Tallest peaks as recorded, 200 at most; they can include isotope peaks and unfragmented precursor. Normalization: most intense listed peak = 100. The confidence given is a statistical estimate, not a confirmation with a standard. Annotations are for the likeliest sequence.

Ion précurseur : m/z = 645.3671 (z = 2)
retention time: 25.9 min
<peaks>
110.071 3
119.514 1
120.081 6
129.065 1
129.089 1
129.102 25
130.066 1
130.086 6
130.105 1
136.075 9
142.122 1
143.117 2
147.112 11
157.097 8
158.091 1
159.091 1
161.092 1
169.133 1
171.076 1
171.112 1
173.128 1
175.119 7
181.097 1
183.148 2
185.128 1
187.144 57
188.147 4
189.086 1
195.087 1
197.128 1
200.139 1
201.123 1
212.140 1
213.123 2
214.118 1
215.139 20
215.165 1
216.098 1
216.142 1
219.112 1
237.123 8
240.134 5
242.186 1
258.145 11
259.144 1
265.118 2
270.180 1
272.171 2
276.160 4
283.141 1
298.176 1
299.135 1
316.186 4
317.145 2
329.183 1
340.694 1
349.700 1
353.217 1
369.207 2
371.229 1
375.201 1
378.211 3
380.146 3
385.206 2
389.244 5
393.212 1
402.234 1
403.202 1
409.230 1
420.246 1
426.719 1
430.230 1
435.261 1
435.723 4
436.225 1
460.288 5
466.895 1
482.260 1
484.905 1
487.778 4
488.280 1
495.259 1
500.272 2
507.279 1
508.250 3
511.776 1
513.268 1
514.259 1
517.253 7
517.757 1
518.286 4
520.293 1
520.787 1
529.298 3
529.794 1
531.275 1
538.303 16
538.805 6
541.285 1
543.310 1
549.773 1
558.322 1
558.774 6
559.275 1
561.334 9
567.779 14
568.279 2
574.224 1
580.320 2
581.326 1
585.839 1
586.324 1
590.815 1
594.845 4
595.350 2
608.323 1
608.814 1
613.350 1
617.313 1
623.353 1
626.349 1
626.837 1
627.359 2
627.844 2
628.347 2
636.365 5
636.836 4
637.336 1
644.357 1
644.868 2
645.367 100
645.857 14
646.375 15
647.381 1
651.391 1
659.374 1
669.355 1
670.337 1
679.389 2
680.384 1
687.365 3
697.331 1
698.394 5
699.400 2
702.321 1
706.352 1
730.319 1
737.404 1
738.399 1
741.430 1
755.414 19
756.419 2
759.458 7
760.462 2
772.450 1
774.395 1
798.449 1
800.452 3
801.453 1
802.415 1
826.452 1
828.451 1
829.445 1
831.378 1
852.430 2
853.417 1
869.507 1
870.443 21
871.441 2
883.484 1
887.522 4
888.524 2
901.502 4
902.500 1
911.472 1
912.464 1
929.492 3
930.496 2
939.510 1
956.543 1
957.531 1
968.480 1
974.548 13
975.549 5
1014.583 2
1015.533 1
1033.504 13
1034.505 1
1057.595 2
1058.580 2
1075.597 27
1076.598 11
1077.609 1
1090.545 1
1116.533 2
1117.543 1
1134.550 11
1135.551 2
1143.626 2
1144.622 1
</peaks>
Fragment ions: [(147.112, "y(1) +K"), (276.160, "y(2) +E"), (389.244, "y(3) +L"), (518.286, "y(4) +E"), (759.458, "y(6) +LK"), (887.522, "y(7) +Q"), (974.548, "y(8) +S"), (487.778, "y(8)++"), (1075.597, "y(9) +T"), (538.303, "y(9)++"), (594.845, "y(10)++ +L"), (215.139, "b(2) +TL"), (316.186, "b(3) +T"), (531.275, "b(5) +SQ"), (772.450, "b(7) +LK"), (901.502, "b(8) +E"), (1014.583, "b(9) +L"), (1143.626, "b(10) +E"), (129.102, "y(1)-H2O"), (130.086, "y(1)-NH3"), (258.145, "y(2)-H2O"), (371.229, "y(3)-H2O"), (500.272, "y(4)-H2O"), (869.507, "y(7)-H2O"), (435.261, "y(7)-H2O++"), (956.543, "y(8)-H2O"), (957.531, "y(8)-NH3"), (1057.595, "y(9)-H2O"), (1058.580, "y(9)-NH3"), (529.298, "y(9)-H2O++"), (585.839, "y(10)-H2O++"), (586.324, "y(10)-NH3++"), (197.128, "b(2)-H2O"), (298.176, "b(3)-H2O"), (385.206, "b(4)-H2O"), (513.268, "b(5)-H2O"), (626.349, "b(6)-H2O"), (883.484, "b(8)-H2O"), (187.144, "a(2)"), (636.365, "prec-H2O++"), (645.367, "prec++"), (161.092, "TS-CO internal"), (171.076, "TS-H2O internal"), (189.086, "TS internal"), (216.098, "SQ internal"), (242.186, "LK internal"), (299.135, "TSQ-H2O internal"), (317.145, "TSQ internal"), (329.183, "SQL internal"), (430.230, "LTSQ internal"), (130.105, "y(1)-H2O 13C"), (188.147, "a(2) 13C"), (216.142, "b(2) 13C"), (488.280, "y(8)++ 13C"), (538.805, "y(9)++ 13C"), (595.350, "y(10)++ 13C"), (760.462, "y(6) 13C"), (888.524, "y(7) 13C"), (902.500, "b(8) 13C"), (975.549, "y(8) 13C"), (1076.598, "y(9) 13C"), (1077.609, "y(9) 13C2"), (1144.622, "b(10) 13C")]
Match: TLTSQLKELEK
How sure: 0.99
Precursor error: -3.2 ppm
Matched intensity: 55%
Cleavages seen: 9 of 10
Organism: Homo sapiens
Cleavage: one end was not made by the enzyme
Residues the ladder does not order: L6-K7

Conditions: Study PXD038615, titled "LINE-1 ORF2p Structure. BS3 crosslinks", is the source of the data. Sample species: Homo sapiens. Sample details: material: purified full-length ORF2p protein; treatment: BS3 cross-linker. For digestion, trypsin was used. The peptide ions were fragmented by HCD; the mass spectrometer was Orbitrap Exploris 480.